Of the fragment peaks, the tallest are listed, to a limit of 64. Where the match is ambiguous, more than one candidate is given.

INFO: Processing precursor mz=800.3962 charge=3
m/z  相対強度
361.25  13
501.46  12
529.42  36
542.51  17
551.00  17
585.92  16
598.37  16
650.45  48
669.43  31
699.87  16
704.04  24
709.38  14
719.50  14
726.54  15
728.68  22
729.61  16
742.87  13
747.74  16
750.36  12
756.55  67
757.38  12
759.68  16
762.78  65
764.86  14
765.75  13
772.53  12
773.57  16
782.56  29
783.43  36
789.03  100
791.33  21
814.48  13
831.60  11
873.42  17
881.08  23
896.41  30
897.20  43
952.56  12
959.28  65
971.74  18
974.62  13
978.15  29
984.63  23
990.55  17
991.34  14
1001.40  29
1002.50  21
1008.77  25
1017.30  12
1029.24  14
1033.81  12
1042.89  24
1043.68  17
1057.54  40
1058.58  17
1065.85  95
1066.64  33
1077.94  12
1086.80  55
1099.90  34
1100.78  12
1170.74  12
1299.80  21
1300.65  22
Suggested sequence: (+57.02)-FRPINENELEVGAFKDVNHN
Reliability: toss-up, 45%
Not ruled out: FRPINENE(+57.02)LEVGAFKDVNHN, long shot, 15%
Peak annotations (best match): 361.25: b_2+, 501.46: y_9++, 529.42: b_8++ or y_14+++, 551.00: y_10++, 585.92: b_9++, 598.37: y_5+, 650.45: b_10++, 699.87: b_11++, 709.38: y_6-NH3+, 719.50: b_12-H2O++, 726.54: y_6+ or y_19-H2O+++, 728.68: b_12++, 756.55: b_19+++, 814.48: b_6+, 873.42: y_7+, 959.28: b_16++, 971.74: y_17++, 1001.40: y_9+, 1002.50: y_9+ isotope, 1008.77: b_17++, 1057.54: b_8+, 1058.58: b_8+ isotope, 1065.85: b_18++, 1170.74: b_9+, 1299.80: b_10+

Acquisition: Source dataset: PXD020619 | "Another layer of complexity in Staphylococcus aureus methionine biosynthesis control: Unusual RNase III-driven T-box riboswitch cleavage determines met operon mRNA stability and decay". Sample species: Staphylococcus aureus subsp. aureus str. Newman. Recorded for this sample: strain: Newman; material: cells; medium: chemically defined medium without methionine; treatment: methionine addition after methionine deprivation; dose: 10 mM methionine; time: 240 min after methionine addition; method: Orbitrap Elite, label-free. The enzyme used for digestion was trypsin. The method of fragmentation was CID. Fragments were measured at unit resolution, so match them within 0.5 m/z.